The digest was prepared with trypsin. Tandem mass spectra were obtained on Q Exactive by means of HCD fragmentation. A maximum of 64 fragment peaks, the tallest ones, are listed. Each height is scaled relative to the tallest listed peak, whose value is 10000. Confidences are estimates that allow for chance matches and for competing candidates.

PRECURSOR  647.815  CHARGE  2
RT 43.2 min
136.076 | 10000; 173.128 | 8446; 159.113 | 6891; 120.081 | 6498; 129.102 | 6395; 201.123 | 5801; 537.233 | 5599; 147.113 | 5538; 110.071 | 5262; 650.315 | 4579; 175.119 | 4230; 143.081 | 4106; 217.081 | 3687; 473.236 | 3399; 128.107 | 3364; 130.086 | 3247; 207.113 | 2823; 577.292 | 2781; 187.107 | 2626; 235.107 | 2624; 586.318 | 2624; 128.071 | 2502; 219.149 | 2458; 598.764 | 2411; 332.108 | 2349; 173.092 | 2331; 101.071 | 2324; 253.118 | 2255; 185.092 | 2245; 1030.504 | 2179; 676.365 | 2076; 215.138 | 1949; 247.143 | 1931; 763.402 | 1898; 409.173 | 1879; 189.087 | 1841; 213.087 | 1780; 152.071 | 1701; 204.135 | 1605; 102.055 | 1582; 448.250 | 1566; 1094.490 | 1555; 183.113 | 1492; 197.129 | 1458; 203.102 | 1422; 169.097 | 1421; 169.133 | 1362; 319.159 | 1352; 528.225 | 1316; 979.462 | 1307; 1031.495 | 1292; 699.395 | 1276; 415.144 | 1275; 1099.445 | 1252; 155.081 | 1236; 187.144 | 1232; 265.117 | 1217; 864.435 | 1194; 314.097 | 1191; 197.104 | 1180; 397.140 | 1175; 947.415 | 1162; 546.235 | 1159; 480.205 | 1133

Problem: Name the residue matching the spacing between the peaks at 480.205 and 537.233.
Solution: The residue mass of glycine (G) is 57.021, which matches the gap of 57.028.

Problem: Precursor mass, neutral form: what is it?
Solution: 1293.615 Da, found by subtracting 1.00728 from the m/z and multiplying the difference by 2.

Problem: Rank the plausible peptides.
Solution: VTDDTLLGAM(ox)DK (0.99)

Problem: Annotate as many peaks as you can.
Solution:
129.102,y_1-H2O
130.086,y_1-NH3
147.113,y_1
173.128,a_2
183.113,b_2-H2O
201.123,b_2
314.097,internal TDD-H2O
332.108,internal TDD
409.173,y_3
473.236,y_5-CH4SO
480.205,y_4
537.233,y_5
586.318,y_6-CH4SO
650.315,y_6
699.395,y_7-CH4SO
763.402,y_7
864.435,y_8
979.462,y_9
1030.504,y_10-CH4SO
1094.490,y_10

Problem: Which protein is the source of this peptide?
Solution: Unconventional myosin ID (Myo31DF, Q23978), residues 461 to 472.